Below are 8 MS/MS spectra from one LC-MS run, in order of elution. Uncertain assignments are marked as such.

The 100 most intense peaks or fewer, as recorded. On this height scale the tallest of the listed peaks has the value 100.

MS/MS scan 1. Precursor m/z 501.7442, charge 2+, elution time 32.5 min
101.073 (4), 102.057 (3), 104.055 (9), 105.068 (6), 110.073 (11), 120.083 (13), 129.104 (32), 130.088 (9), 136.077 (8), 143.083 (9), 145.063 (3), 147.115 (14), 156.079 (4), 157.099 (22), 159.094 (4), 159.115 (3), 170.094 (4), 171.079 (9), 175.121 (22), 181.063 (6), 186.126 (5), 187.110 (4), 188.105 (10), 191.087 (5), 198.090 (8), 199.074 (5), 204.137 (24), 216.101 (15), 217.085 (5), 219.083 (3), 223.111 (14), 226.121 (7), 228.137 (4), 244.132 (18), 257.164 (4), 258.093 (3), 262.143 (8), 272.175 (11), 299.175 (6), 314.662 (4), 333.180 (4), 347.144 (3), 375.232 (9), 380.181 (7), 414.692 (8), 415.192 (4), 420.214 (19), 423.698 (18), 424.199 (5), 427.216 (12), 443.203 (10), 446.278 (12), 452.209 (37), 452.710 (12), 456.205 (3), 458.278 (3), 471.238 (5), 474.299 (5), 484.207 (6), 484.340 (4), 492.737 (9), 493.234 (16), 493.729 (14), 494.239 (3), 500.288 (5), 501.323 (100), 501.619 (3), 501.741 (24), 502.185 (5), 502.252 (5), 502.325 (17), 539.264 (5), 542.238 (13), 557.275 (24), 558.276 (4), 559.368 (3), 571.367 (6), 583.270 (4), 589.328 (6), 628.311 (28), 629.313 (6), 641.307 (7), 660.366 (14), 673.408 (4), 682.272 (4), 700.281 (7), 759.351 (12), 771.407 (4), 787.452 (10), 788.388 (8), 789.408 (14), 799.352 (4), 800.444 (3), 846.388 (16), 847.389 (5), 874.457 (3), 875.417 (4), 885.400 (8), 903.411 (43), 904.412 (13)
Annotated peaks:
- y1, 147.115
- y2, 204.137
- y3, 333.180
- y4, 420.214
- y5, 557.275
- y6, 628.311
- y6++, 314.662
- y7, 759.351
- y7++, 380.181
- y8, 846.388
- y8++, 423.698
- y9, 903.411
- y9++, 452.209
- b2, 157.099
- b3, 244.132
- b6, 583.270
- b8, 799.352
- y1-NH3, 130.088
- y2-H2O, 186.126
- y2-NH3, 187.110
- y5-H2O, 539.264
- y8-H2O++, 414.692
- y9-H2O, 885.400
- y9-H2O++, 443.203
- b3-H2O, 226.121
- a2, 129.104
- precursor-H2O++, 492.737
- precursor-NH3++, 493.234
- precursor++, 501.741
- internal-GS, 145.063
- internal-SM-CO, 191.087
- internal-SE-H2O, 199.074
- internal-SE, 217.085
- internal-SM, 219.083
- internal-GSMA, 347.144
- imm E, 102.057
- imm M, 104.055
- imm H, 110.073
- y8-H2O++ 13C, 415.192
- y8++ 13C, 424.199
- y9++ 13C, 452.710
- y5 13C, 558.276
- y6 13C, 629.313
- y8 13C, 847.389
- y9 13C, 904.412
Call: VGSMAHSEGK
How sure: 99%
PTMs: none | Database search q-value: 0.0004 | Precursor neutral mass: 1001.474 Da | Order not fixed by the main ion series: none

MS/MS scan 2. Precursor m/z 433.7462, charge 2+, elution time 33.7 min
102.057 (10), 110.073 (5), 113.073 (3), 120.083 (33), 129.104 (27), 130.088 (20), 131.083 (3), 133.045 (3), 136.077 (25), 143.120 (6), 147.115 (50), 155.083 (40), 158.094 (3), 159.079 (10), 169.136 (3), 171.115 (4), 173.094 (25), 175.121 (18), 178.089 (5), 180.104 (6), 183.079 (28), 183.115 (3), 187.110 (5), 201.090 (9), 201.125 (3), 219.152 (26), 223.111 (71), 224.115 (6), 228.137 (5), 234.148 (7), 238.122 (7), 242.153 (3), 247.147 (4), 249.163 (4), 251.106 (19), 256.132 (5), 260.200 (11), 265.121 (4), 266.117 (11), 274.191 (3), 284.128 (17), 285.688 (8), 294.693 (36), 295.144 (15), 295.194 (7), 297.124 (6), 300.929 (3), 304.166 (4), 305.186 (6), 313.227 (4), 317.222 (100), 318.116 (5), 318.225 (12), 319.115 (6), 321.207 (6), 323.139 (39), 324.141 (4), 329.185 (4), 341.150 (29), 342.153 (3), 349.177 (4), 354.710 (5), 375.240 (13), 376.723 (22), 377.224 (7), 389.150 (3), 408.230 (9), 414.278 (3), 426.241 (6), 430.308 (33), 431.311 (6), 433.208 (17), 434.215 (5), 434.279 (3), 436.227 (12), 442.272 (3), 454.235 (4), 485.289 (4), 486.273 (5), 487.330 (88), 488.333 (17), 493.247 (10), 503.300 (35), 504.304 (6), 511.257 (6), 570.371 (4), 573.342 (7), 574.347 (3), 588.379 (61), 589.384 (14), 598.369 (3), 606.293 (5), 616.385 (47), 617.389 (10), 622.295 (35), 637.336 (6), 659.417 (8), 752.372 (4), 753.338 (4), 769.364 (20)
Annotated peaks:
- y1, 175.121
- y2, 274.191
- y3, 375.240
- y4, 503.300
- y5, 616.385
- b2, 251.106
- y1-NH3, 158.094
- y4-H2O, 485.289
- y4-NH3, 486.273
- y5-H2O, 598.369
- a2, 223.111
- imm Y, 136.077
- a2 13C, 224.115
- y4 13C, 504.304
- y5 13C, 617.389
Call: SYIQTVR
How sure: 80%
Precursor neutral mass: 865.478 Da

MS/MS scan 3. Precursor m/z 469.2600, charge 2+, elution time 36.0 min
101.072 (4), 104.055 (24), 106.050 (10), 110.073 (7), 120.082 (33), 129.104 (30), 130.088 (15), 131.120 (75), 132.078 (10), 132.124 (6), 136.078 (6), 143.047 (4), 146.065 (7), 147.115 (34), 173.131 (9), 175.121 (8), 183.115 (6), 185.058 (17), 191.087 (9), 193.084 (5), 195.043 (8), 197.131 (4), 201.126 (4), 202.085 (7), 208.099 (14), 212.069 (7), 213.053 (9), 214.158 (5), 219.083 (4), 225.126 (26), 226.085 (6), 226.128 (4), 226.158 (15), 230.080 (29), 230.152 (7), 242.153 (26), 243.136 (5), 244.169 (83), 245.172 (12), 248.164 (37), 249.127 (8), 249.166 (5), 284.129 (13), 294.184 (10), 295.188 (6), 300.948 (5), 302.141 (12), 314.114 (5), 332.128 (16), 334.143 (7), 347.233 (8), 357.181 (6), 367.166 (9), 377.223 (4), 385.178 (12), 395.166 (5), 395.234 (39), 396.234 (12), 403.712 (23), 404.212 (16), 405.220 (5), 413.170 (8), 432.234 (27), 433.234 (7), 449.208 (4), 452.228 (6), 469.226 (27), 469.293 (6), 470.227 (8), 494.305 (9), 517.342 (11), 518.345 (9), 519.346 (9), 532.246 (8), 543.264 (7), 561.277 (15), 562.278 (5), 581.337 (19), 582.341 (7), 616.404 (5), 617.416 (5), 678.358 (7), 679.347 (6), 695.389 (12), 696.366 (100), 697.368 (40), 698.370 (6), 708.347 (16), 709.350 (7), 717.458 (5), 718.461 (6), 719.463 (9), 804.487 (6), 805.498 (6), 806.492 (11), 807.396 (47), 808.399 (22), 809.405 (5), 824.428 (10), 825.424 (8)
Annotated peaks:
- y1, 147.115
- y2, 248.164
- y3, 395.234
- y4, 494.305
- y5, 581.337
- y6, 696.366
- y7, 824.428
- b2, 242.153
- b3, 357.181
- y1-H2O, 129.104
- y1-NH3, 130.088
- y2-H2O, 230.152
- y3-H2O, 377.223
- y6-H2O, 678.358
- y7-NH3, 807.396
- y7-H2O++, 403.712
- b2-NH3, 225.126
- a2, 214.158
- internal-N[Deamidated]SV-H2O, 284.129
- internal-N[Deamidated]SV, 302.141
- internal-N[Deamidated]SVF, 449.208
- imm Q, 101.072
- imm F, 120.082
- b2-NH3 13C, 226.128
- y2 13C, 249.166
- y3 13C, 396.234
- y7-H2O++ 13C, 404.212
- y5 13C, 582.341
- y6 13C, 697.368
- y6 13C2, 698.370
- y7-NH3 13C, 808.399
- y7-NH3 13C2, 809.405
- y7 13C, 825.424
Call: LQN[Deamidated]SVFTK
How sure: 99%
PTMs: deamidation on N3 | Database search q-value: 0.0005 | Precursor neutral mass: 936.505 Da | Order not fixed by the main ion series: none

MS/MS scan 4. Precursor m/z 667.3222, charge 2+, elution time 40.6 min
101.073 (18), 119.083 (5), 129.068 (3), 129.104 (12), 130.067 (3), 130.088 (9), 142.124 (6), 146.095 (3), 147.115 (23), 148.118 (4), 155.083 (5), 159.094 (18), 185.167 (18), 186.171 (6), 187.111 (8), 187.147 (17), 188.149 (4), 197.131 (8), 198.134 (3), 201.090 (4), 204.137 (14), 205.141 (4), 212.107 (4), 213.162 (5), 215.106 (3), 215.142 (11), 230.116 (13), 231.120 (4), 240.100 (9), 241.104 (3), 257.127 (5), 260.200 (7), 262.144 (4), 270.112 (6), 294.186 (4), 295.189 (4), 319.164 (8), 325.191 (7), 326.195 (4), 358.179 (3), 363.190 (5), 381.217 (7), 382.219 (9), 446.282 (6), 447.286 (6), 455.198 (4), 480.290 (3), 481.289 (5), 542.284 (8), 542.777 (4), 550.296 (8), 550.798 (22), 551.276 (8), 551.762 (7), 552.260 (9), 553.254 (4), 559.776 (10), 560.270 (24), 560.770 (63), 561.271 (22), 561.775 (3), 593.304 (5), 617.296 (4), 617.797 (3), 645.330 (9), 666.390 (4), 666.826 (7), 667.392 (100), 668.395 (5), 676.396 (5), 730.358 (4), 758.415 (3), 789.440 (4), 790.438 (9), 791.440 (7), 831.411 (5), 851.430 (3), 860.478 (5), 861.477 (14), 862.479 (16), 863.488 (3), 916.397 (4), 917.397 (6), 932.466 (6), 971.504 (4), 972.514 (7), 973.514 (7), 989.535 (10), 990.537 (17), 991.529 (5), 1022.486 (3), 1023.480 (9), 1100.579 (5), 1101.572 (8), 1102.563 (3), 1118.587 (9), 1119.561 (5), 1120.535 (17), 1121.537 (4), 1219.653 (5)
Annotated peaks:
- y1, 147.115
- y2, 262.144
- y3, 363.190
- y5, 593.304
- y6, 730.358
- y7, 831.411
- y8, 932.466
- y9++, 559.776
- y10++, 617.296
- b2, 215.106
- y1-H2O, 129.104
- y1-NH3, 130.088
- a2, 187.111
- precursor++, 666.826
- imm W, 159.094
- y1 13C, 148.118
- y10++ 13C, 617.797
Call: VDWTTHMVTDK selected as M+1
How sure: 90%
PTMs: none | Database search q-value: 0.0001 | Precursor neutral mass: 1332.630 Da (M+1 peak) | Order not fixed by the main ion series: M7-V8

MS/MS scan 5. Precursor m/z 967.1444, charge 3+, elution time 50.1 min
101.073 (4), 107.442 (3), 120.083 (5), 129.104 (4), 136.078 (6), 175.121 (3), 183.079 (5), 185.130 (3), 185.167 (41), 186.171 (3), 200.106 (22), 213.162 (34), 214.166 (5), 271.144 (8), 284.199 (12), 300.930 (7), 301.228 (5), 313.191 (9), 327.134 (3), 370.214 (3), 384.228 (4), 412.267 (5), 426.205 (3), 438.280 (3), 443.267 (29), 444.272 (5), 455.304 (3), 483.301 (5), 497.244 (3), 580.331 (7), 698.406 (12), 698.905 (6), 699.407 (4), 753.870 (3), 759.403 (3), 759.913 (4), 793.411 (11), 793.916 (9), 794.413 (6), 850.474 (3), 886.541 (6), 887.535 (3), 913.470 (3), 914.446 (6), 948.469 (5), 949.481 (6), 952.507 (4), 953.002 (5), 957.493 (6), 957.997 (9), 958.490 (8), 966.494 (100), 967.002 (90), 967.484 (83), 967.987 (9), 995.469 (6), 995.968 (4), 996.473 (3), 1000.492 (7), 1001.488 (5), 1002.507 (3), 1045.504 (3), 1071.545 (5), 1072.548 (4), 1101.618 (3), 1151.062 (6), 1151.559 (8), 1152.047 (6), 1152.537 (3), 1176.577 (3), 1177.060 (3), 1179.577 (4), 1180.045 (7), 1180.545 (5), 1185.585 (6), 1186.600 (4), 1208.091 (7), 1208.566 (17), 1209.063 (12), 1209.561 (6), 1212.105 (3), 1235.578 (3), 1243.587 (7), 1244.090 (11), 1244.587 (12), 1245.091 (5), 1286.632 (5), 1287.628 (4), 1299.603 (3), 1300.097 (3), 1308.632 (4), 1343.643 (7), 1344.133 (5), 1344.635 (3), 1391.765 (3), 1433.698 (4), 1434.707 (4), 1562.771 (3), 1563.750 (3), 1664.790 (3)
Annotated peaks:
- y4, 443.267
- y5, 580.331
- y8, 913.470
- y9, 1000.492
- y11, 1185.585
- y12, 1286.632
- y13, 1433.698
- y14, 1562.771
- y17++, 995.469
- y20++, 1151.062
- y23++, 1243.587
- b2, 213.162
- b3, 284.199
- b4, 412.267
- b5, 483.301
- b11, 1071.545
- y1-H2O, 129.104
- a2, 185.167
- a5, 455.304
- internal-AQA, 271.144
- internal-IAQ, 313.191
- internal-GGPD, 327.134
- internal-IAQA, 384.228
- internal-VYY, 426.205
- imm Q, 101.073
- imm F, 120.083
- imm Y, 136.078
- a2 13C, 186.171
- b2 13C, 214.166
- y4 13C, 444.272
- y17++ 13C, 995.968
- y17++ 13C2, 996.473
- y9 13C, 1001.488
- b11 13C, 1072.548
- y20++ 13C, 1151.559
- y23++ 13C, 1244.090
- y23++ 13C2, 1244.587
- y23++ 13C3, 1245.091
- y12 13C, 1287.628
- y13 13C, 1434.707
Call: VIAQAGGPDVYYTEFTNASSM[Oxidation]VHPQAK selected as M+2
How sure: 99%
PTMs: oxidation on M21 | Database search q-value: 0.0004 | Precursor neutral mass: 2898.411 Da (M+2 peak) | Order not fixed by the main ion series: V1-I2, P8-V10, Y12-T13, N17-A18, S20-V22, P24-K27

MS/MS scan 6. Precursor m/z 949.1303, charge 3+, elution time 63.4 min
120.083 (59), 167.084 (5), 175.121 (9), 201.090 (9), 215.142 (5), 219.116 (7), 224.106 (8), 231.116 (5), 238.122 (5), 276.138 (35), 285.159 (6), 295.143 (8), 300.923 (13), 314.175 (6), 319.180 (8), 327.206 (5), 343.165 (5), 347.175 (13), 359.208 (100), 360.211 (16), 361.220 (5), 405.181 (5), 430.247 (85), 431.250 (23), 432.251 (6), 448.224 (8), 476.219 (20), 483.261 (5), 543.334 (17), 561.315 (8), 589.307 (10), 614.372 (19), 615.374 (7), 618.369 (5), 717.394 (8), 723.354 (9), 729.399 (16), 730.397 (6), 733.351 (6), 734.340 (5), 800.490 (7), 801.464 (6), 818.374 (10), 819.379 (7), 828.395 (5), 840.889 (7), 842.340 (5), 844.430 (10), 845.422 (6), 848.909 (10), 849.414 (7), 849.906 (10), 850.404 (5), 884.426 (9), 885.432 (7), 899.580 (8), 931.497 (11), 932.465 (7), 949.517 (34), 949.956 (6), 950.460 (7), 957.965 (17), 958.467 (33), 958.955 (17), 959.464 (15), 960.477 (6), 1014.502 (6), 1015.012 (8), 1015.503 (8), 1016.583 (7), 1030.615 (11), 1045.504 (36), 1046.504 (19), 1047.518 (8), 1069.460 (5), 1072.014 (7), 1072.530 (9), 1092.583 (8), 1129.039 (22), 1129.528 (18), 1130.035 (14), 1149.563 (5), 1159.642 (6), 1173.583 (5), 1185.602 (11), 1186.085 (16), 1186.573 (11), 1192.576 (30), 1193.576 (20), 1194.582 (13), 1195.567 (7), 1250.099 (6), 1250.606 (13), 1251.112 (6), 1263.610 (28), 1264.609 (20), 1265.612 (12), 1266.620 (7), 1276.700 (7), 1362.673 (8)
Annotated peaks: no assignments
Call: not identified
Precursor neutral mass: 2844.369 Da

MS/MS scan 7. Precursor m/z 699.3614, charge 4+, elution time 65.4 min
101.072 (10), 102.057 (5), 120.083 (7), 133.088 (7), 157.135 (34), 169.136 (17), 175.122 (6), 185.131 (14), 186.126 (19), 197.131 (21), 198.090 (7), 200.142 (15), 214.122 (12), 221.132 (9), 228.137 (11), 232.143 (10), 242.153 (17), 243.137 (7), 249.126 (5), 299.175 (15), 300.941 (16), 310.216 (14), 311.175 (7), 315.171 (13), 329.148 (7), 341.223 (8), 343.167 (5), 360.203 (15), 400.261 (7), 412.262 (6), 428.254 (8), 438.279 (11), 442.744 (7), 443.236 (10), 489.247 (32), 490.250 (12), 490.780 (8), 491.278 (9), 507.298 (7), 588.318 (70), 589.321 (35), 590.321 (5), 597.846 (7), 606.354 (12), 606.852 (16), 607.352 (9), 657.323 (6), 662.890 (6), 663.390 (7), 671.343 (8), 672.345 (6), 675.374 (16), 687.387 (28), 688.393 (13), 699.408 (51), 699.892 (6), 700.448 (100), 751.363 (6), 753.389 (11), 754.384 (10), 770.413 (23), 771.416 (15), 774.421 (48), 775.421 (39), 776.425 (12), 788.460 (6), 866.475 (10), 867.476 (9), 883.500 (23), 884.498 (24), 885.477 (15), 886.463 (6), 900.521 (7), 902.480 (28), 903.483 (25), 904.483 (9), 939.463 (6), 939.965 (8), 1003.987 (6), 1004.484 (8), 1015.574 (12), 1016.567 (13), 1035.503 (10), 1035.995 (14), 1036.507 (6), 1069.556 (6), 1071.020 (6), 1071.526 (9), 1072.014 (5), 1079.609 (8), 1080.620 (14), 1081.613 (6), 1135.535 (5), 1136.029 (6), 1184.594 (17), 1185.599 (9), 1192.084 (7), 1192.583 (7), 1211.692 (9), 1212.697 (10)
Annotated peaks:
- y6, 675.374
- y7, 788.460
- y19++, 1035.503
- y20++, 1071.020
- y21++, 1135.535
- y22++, 1192.084
- b2, 185.131
- b3, 299.175
- b4, 412.262
- a2, 157.135
- imm E, 102.057
- imm F, 120.083
- y19++ 13C, 1035.995
- y20++ 13C, 1071.526
- y21++ 13C, 1136.029
- y22++ 13C, 1192.583
Call: AINLLEAPTAGEVIFEGNELTNLAEK with a calcium ion in place of two protons (+37.947 Da); the site is not settled
How sure: 40%
Precursor neutral mass: 2793.416 Da

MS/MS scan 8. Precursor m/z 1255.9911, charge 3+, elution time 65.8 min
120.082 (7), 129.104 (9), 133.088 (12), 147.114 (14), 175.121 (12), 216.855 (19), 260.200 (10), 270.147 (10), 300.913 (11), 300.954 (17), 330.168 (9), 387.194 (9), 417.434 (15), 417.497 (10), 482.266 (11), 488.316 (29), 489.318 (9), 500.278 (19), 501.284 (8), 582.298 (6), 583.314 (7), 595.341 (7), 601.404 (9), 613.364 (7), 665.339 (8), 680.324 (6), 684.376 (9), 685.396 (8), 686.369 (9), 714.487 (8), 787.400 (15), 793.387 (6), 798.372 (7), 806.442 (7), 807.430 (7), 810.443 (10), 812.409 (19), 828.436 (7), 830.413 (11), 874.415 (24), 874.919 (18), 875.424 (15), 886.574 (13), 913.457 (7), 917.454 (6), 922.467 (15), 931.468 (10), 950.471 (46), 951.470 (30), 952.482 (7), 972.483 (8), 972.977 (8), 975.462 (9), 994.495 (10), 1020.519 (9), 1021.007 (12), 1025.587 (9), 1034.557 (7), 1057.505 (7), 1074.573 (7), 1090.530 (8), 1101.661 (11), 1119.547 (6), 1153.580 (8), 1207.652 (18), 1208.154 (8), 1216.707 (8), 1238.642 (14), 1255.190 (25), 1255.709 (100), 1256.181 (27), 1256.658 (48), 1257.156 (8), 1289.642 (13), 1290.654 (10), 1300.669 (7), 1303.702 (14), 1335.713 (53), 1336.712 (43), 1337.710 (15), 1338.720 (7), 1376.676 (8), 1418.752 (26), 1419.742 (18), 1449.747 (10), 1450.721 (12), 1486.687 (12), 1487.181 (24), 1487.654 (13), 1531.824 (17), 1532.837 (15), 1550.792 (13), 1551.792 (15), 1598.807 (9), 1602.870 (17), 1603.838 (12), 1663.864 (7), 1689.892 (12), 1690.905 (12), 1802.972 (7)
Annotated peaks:
- y1, 147.114
- y2, 260.200
- y4, 488.316
- y5, 601.404
- y6, 714.487
- y8, 886.574
- y10, 1101.661
- y11, 1216.707
- y12, 1303.702
- y13, 1418.752
- y14, 1531.824
- y15, 1602.870
- y16, 1689.892
- y17, 1802.972
- b7, 787.400
- b8, 950.471
- b11, 1289.642
- b12, 1376.676
- b16++, 874.415
- y1-H2O, 129.104
- b12-NH3++, 680.324
- b18-H2O++, 972.483
- a8, 922.467
- internal-ELS, 330.168
- internal-ELSG, 387.194
- y4 13C, 489.318
- b16++ 13C, 874.919
- b16++ 13C2, 875.424
- b8 13C, 951.470
- b18-H2O++ 13C, 972.977
- b11 13C, 1290.654
- y14 13C, 1532.837
- y16 13C, 1690.905
Call: ADRTELTYPELSGENAITISALDSDSQTALIDLIK selected as M+2
How sure: 80%
Competing matches: ADRTELTYPELSGEN[Deamidated]AITISALDSDSQTALIDLIK selected as M+1 - 15%
Precursor neutral mass: 3764.951 Da (M+2 peak)

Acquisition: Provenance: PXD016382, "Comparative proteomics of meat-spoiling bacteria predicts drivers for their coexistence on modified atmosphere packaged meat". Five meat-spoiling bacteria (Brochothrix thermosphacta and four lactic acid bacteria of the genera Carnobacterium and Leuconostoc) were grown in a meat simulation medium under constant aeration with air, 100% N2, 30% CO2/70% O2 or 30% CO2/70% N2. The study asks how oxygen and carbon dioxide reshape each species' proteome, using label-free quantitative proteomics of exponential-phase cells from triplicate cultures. Peptides were produced with trypsin as the protease. Which instrument and fragmentation? Q Exactive HF-X and HCD.